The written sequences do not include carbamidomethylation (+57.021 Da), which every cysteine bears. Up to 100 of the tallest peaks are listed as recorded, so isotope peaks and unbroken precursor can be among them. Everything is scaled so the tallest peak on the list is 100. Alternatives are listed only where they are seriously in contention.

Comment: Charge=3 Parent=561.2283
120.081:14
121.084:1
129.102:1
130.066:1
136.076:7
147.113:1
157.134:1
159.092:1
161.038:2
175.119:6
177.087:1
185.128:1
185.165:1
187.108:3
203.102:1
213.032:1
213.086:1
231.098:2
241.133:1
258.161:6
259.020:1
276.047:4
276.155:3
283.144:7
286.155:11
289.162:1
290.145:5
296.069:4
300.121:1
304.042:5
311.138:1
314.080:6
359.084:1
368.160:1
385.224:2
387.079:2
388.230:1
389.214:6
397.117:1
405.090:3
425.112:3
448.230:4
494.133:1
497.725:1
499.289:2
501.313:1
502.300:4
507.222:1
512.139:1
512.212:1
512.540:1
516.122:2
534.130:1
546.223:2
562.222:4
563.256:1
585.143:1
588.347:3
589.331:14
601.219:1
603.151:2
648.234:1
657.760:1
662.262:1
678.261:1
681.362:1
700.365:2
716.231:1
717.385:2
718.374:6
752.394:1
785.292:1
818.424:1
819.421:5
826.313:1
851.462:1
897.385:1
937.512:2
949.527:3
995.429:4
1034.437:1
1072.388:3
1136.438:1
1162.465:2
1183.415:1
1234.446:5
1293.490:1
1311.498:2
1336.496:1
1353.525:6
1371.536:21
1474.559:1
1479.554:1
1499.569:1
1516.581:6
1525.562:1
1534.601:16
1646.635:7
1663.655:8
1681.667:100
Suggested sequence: FYGIEHGGGYDSWR and a calcium ion in place of two protons (+37.947 Da), position not fixed by the fragments, 40%
Peak identities: immonium F (120.081), immonium F iso1 (121.084), immonium Y (136.076), immonium W (159.092), y1 (175.119), a2 (283.144), b2 (311.138), b3 (368.160), y3 (448.230), y4 (563.256), y10²⁺ (601.219), b5 (648.234), y11²⁺ (657.760), b6 (785.292), y8 (897.385), y9 (1034.437), y10-H2O (1183.415), b11 (1234.446), y12-H2O (1353.525), y12 (1371.536), y13-H2O (1516.581), y13 (1534.601), p (1681.667)

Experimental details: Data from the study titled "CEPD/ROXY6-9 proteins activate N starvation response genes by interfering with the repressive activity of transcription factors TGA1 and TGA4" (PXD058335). The sample was sourced from Arabidopsis thaliana. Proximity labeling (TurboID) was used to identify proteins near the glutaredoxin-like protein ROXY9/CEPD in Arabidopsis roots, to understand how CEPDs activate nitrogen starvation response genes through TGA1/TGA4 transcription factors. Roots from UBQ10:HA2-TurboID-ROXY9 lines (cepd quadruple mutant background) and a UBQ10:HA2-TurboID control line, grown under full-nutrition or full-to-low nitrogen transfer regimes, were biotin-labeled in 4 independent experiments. Sample details: strain: Col-0; material: root; treatment: biotin 150 µM, 1 h; extract: streptavidin pull-down of biotinylated proteins. The sample was digested using trypsin. Measurements were performed with Q Exactive HF as the instrument. Note that fragments of known charge are reported as if singly charged.